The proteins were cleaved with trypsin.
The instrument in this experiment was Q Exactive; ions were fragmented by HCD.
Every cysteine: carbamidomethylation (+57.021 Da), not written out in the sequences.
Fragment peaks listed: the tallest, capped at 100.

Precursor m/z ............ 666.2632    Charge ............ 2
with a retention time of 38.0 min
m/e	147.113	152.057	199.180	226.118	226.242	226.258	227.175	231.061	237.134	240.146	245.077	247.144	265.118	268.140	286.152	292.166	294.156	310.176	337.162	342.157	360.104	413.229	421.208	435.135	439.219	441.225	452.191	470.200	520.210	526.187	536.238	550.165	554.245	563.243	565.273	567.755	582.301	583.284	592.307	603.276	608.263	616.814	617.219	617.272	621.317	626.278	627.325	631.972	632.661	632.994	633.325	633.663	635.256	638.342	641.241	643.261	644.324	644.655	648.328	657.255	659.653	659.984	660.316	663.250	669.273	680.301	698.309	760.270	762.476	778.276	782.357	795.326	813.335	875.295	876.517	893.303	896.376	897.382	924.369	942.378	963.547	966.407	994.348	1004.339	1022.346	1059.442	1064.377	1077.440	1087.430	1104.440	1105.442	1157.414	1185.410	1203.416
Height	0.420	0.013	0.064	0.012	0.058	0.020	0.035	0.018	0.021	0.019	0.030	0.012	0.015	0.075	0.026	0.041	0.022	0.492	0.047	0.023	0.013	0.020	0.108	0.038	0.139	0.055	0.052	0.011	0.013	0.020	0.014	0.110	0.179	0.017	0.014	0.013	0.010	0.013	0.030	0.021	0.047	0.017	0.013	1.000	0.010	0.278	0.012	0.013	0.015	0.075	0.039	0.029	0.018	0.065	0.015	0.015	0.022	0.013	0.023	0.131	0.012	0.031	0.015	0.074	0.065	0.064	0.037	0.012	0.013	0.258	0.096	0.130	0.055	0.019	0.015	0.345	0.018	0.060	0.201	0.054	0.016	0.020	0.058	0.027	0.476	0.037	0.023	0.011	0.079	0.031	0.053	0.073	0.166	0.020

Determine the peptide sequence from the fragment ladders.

The precursor's neutral mass is 1330.512 Da, given m/z 666.2632 and charge 2+.

y ions read from the C-terminal end; the starting point is water plus a proton (19.018):
y1 147.113: +128.095 = K
y2 310.176: +163.063 = Y
y3 439.219: +129.043 = E
y4 554.245: +115.026 = D
y5 669.273: +115.028 = D
y6 782.357: +113.084 = L/I
y7 897.382: +115.025 = D
y8 1064.377: +166.995 = S(+79.97)
Last y ion to whole peptide (MH+): 267.14 = a stretch that the mass alone does not identify

b ladder as read from the N-terminus, with a proton (1.007) as the base:
b? 268.140: +267.133 = a stretch that the mass alone does not identify
b? 435.135: +166.995 = S(+79.97)
b? 550.165: +115.030 = D
b? 663.250: +113.085 = L/I
b? 778.276: +115.026 = D
b? 893.303: +115.027 = D
b? 1022.346: +129.043 = E
b? 1185.410: +163.064 = Y
Step from the last b ion to MH+ less water: 128.10 = K

These singly charged ions give only part of the sequence: <gap 267.133>S(ph)DLDDEYK. Each L may be isoleucine.

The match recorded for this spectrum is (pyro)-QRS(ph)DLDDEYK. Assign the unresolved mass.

267.133: (pyro)-QR, 267.133 by calculation
Peptide mass: 1330.508 Da (calculated).

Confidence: confident, 99%
Fragment assignments: y1 at 147.113 | y2 at 310.176 | y3 at 439.219 | y4 at 554.245 | y5 at 669.273 | y6 at 782.357 | y7 at 897.382 | y8 at 1064.377 | b2 at 268.140 | b3 at 435.135 | b4 at 550.165 | b5 at 663.250 | b6 at 778.276 | b7 at 893.303 | b8 at 1022.346 | b9 at 1185.410 | y2-H2O at 292.166 | y3-H2O at 421.208 | y4-H2O at 536.238 | y8-H3PO4 at 966.407 | b3-H3PO4 at 337.162 | b4-H3PO4 at 452.191 | b5-H3PO4 at 565.273 | b6-H3PO4 at 680.301 | b6-H2O at 760.270 | b7-H3PO4 at 795.326 | b7-H2O at 875.295 | b8-H3PO4 at 924.369 | b8-H2O at 1004.339 | b9-H3PO4 at 1087.430 | a2 at 240.146 | a5 at 635.256 | a8 at 994.348 | a9 at 1157.414 | prec-H3PO4^2 at 617.272 | prec-H2O^2 at 657.255 | DD internal at 231.061 | DE internal at 245.077 | DDE internal at 360.104